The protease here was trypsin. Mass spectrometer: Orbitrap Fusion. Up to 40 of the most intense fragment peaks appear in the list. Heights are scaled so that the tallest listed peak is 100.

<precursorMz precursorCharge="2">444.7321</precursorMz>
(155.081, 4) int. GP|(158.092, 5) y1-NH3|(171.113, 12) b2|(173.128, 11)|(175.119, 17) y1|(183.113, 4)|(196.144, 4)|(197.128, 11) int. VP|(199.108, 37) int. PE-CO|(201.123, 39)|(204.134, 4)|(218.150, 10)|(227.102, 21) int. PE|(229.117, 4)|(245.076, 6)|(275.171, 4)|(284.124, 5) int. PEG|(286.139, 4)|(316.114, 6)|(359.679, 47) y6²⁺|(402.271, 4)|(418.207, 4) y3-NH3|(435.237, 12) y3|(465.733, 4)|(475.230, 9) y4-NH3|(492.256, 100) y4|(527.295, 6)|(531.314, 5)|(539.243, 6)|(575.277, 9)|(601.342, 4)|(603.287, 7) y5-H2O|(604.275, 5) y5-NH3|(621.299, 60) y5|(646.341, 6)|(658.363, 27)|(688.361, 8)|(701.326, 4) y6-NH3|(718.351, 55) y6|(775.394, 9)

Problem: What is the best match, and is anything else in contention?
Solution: AVPEGPYR
ID confidence: 99%
Alternative assignments: none

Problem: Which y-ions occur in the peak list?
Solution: y1, y3, y4, y5 and y6.